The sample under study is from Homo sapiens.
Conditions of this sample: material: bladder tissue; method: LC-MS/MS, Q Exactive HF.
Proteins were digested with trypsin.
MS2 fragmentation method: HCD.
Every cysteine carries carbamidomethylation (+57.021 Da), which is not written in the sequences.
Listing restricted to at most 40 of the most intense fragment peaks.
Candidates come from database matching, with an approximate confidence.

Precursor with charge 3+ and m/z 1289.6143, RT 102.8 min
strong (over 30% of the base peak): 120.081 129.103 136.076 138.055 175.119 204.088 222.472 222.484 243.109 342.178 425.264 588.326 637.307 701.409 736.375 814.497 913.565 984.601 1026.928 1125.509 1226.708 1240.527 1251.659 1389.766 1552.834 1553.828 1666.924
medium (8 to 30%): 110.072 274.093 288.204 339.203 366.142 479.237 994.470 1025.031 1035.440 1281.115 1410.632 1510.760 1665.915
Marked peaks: 175.119 (y1+ +R), 288.204 (y2+ +L), 425.264 (y3+ +H), 588.326 (y4+ +Y), 701.409 (y5+ +L), 814.497 (y6+ +I), 913.565 (y7+ +V), 984.601 (y8+ +A), 1226.708 (y10+ +NQ), 1389.766 (y11+ +Y), 1552.834 (y12+ +Y), 1665.915 (y13+ +L), 243.109 (b2+ +NQ), 342.178 (b3+ +V), 479.237 (b4+ +H), 637.307 (b6+ +SA), 736.375 (b7+ +V), 994.470 (b9+ +EE), 1125.509 (b10+ +M), 1240.527 (b11+ +D), 1410.632 (b13+ +GL), 1035.440 (b19++), 1026.928 (b19-NH3++), 110.072 (imm H), 136.076 (imm Y), 1553.828 (y12+ isotope), 1666.924 (y13+ isotope)
Assignment: NQVHSAVEEMDGLDDVENSMLYYNQAVILYHLR as its M+1 isotope, probability 0.90
Chemical formula: C168H257N45O56S2 | Monoisotopic mass: 3864.8087 Da | Matched intensity: 74% | Bond coverage: 22 of 32 | Observed mass: 3865.821 Da (M+1 peak)